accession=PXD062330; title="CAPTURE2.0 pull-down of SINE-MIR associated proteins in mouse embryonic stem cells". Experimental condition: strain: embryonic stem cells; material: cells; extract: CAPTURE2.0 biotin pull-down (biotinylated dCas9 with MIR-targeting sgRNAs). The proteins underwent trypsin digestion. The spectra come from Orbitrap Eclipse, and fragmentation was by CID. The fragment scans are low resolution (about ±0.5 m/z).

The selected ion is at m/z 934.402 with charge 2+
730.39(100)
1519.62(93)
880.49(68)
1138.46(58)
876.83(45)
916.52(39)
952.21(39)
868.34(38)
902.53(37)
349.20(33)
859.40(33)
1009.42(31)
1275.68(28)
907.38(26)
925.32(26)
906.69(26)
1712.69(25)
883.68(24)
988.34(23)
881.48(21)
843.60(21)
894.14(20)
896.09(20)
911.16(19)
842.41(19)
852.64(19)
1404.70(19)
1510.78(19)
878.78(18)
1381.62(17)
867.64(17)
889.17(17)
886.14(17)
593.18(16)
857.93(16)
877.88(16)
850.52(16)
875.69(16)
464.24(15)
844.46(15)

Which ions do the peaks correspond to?
  349.20 y3
  464.24 y4
  593.18 y5
  730.39 b4
  842.41 b5-NH3
  859.40 b5
  880.49 y8
  881.48 y8 M+1
  925.32 precursor-H2O++
  988.34 b6
  1009.42 y9
  1138.46 y10
  1275.68 b9
  1381.62 y12
  1404.70 b10
  1510.78 y13
  1519.62 b11

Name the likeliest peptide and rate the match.
[TMT6plex]-QEQDEEGTEEDSSR (prob. 99%)

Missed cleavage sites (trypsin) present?
Zero.

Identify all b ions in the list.
b4, b5, b6, b9, b10 and b11.

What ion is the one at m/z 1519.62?
m/z 1519.62 is assigned as b11, that is, the first 11 residues (QEQDEEGTEED), charge 1+.